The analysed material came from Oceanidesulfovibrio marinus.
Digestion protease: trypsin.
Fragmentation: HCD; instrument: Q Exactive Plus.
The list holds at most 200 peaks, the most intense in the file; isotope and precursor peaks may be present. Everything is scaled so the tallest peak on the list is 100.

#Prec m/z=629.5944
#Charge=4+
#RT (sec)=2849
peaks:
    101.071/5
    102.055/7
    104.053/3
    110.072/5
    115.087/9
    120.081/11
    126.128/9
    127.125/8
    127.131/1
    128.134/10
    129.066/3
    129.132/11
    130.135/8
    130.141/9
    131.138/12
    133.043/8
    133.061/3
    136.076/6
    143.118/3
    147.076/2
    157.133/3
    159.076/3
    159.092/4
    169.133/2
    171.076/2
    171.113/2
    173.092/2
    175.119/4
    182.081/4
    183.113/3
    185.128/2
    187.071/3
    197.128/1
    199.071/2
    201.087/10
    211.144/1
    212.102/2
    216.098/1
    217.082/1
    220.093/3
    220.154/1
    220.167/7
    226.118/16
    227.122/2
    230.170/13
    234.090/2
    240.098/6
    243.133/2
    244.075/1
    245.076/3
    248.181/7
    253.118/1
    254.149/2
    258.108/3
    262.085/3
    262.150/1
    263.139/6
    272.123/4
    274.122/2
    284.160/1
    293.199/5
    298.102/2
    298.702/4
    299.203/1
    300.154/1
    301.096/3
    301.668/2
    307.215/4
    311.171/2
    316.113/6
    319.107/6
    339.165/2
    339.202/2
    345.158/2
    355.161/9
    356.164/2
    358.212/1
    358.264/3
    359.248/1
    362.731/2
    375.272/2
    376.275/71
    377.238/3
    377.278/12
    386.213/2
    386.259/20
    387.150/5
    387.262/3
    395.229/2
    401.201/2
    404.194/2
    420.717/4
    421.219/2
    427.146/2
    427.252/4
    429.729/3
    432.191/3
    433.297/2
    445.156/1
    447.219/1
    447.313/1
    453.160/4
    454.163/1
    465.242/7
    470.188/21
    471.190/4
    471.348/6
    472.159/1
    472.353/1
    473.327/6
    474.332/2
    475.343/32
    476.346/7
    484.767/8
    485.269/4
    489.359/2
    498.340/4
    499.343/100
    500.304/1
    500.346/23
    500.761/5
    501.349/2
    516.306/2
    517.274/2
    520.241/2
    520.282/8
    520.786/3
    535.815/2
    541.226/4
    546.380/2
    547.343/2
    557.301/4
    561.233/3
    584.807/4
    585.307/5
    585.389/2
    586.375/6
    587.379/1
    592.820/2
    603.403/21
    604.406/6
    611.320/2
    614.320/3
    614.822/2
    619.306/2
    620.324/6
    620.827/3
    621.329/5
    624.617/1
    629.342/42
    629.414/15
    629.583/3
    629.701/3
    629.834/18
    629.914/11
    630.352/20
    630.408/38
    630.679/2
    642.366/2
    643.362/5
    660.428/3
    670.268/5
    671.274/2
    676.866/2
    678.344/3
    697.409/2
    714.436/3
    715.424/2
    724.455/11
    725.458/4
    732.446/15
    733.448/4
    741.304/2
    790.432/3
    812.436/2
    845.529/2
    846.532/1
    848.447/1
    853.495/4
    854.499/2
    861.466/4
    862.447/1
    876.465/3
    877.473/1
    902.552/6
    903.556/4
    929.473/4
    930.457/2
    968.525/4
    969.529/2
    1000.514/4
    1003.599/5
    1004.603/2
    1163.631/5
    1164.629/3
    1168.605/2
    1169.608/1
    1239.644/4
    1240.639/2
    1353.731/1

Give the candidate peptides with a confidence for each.
[TMT6plex]-GVIPQEDAEAIC[Carbamidomethyl]TGLEQVK[TMT6plex], almost certain, 99%

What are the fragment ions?
376.275  y1
475.343  y2
603.403  y3
732.446  y4
845.529  y5
902.552  y6
1003.599  y7
1163.631  y8
386.259  b2
499.343  b3
724.455  b5
853.495  b6
968.525  b7
1168.605  b9
1239.644  b10
359.248  y1-17
585.389  y3-18
586.375  y3-17
714.436  y4-18
715.424  y4-17
358.212  y4-17^2+
358.264  a2
471.348  a3
143.118  internal GL-28
157.133  internal AI-28
159.076  internal TG
171.113  internal GL
173.092  internal AE-28
185.128  internal AI
187.071  internal DA
201.087  internal AE
211.144  internal IP
217.082  internal ED-28
226.118  internal PQ
234.090  internal C[Carbamidomethyl]T-28
240.098  internal QE-18
243.133  internal LE
244.075  internal C[Carbamidomethyl]T-18
245.076  internal ED
258.108  internal QE
262.085  internal C[Carbamidomethyl]T
272.123  internal AEA
274.122  internal IC[Carbamidomethyl]
298.102  internal EDA-18
300.154  internal GLE
301.096  internal C[Carbamidomethyl]TG-18
316.113  internal EDA
319.107  internal C[Carbamidomethyl]TG
339.202  internal IPQ
345.158  internal AIC[Carbamidomethyl]
355.161  internal PQE
387.150  internal DAEA
401.201  internal TGLE
432.191  internal IC[Carbamidomethyl]TG
445.156  internal EDAE
470.188  internal PQED
541.226  internal PQEDA
670.268  internal PQEDAE
101.071  immonium Q
102.055  immonium E
133.043  immonium C(cam)
230.170  tag ion
126.128  reporter
127.125  reporter
127.131  reporter
128.134  reporter
129.132  reporter
130.135  reporter
130.141  reporter
131.138  reporter
227.122  internal PQ 13C
356.164  internal PQE 13C
377.278  y1 13C
387.262  b2 13C
471.190  internal PQED 13C
472.353  a3 13C
476.346  y2 13C
500.346  b3 13C
501.349  b3 13C2
587.379  y3-17 13C
604.406  y3 13C
671.274  internal PQEDAE 13C
725.458  b5 13C
733.448  y4 13C
846.532  y5 13C
854.499  b6 13C
903.556  y6 13C
969.529  b7 13C
1004.603  y7 13C
1164.629  y8 13C
1169.608  b9 13C
1240.639  b10 13C

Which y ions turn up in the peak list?
y1, y2, y3, y4, y5, y6, y7 and y8.

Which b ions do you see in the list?
b2, b3, b5, b6, b7, b9 and b10.